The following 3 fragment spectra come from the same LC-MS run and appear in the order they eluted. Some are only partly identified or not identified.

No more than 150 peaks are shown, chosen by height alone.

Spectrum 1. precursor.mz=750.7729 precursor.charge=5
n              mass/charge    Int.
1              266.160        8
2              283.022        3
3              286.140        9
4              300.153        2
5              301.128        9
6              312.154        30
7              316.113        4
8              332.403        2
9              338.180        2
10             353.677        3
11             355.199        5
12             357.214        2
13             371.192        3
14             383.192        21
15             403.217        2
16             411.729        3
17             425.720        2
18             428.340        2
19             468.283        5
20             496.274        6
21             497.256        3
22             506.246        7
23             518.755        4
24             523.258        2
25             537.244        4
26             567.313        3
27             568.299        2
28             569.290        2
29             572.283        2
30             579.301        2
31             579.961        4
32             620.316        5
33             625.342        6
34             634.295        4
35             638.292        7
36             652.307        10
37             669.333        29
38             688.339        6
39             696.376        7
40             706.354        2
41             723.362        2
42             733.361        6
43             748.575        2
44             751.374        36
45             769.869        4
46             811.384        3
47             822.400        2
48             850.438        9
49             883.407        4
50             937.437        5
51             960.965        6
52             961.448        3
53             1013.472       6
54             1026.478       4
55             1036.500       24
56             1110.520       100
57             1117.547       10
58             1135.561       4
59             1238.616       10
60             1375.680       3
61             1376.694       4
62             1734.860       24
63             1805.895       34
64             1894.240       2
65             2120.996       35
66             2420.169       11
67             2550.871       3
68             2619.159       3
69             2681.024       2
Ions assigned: no ion series assigned
Interpretation: no confident match

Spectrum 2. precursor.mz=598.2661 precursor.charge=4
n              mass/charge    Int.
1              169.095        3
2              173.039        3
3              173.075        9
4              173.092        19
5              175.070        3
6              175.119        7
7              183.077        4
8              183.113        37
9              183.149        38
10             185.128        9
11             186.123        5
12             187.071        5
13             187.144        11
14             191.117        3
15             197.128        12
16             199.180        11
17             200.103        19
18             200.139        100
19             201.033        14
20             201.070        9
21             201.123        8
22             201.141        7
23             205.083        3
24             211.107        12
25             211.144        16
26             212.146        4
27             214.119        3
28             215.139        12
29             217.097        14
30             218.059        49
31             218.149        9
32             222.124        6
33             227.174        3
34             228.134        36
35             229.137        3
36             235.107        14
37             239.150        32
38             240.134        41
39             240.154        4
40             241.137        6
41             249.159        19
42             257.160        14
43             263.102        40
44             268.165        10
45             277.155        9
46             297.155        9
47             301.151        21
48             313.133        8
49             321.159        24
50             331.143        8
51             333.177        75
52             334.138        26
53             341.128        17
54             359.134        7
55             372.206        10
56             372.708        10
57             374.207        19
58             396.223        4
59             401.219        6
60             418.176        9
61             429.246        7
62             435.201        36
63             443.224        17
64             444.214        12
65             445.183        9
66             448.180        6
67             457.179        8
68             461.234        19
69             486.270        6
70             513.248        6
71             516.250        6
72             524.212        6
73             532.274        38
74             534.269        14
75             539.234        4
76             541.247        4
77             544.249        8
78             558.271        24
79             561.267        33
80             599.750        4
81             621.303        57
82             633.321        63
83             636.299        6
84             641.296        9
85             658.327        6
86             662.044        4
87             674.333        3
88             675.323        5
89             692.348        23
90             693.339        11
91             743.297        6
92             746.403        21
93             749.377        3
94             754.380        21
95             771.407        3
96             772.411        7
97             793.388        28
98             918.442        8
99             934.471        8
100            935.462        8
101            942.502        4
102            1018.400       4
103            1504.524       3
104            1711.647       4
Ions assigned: no ion series assigned
Interpretation: no peptide assigned
Seems to contain ions of: FDALNPIYIITAQKGE, 3+, precursor 598.32. Ions: y2 205.083, b2 263.102, y3 333.177, b3 334.138, y4 461.234, y5 532.274, b5 561.267, y6 633.321, y7 746.403, b7 771.407, b8 934.471

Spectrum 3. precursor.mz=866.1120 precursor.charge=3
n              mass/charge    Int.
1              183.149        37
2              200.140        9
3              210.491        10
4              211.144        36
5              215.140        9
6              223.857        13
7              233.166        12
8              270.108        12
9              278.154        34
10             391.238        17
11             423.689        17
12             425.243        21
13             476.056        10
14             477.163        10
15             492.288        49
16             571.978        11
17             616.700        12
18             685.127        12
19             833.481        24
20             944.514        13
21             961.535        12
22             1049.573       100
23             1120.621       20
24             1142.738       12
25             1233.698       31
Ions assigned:
mz,ion
278.154,y2
391.238,y3
492.288,y4
833.481,y7
961.535,y8
944.514,y8-NH3
Interpretation: LGLFNEEKEDEALFQDLLTIMK
P(correct): 60%

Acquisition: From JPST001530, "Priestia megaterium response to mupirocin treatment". Sample origin: Priestia megaterium NBRC 15308 = ATCC 14581. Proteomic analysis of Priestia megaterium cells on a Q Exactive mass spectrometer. Conditions of this sample: strain: NBRC 15308 (ATCC 14581). Enzymatic digestion was performed using trypsin. The instrument was Q Exactive.